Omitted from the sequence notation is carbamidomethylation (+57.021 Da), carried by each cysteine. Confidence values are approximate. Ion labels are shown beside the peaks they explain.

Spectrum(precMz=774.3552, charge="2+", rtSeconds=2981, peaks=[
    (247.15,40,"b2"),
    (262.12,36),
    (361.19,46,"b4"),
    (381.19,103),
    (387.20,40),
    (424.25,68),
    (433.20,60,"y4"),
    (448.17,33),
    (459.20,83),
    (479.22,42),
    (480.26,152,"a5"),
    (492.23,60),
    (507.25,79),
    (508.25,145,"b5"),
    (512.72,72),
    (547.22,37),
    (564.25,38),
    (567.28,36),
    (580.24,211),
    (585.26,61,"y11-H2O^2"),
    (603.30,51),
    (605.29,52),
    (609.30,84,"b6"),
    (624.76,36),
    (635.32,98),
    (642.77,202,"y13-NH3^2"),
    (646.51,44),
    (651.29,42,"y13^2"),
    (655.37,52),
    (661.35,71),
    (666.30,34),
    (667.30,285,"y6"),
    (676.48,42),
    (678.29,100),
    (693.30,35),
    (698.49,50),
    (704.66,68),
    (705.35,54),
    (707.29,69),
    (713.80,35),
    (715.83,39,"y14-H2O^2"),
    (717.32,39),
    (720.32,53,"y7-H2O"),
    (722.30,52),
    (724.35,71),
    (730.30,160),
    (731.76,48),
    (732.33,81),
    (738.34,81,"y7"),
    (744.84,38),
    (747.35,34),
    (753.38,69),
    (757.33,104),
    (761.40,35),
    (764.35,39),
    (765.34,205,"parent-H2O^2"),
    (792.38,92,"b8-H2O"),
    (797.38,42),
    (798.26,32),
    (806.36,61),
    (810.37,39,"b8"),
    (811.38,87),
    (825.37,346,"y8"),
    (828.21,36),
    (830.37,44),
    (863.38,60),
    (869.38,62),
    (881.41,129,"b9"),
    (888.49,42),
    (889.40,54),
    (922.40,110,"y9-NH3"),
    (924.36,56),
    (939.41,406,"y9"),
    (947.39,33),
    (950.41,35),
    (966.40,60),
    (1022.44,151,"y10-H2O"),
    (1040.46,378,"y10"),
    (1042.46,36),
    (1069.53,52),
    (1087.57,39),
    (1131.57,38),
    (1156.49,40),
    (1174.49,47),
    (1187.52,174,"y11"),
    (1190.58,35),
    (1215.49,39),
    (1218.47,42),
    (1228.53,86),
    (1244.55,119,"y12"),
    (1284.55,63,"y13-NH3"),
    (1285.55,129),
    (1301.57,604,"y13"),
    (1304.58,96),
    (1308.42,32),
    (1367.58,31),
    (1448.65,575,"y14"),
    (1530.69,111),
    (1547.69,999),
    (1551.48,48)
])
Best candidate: VFGGFTNSASFNGDK
Confidence: secure
Modifications: none
Molecular formula: C69H98N18O23
Error: -6.1 ppm
Bonds covered: 10 of 14
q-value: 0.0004

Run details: Digestion of the proteins employed trypsin. Spectra from timsTOF Pro.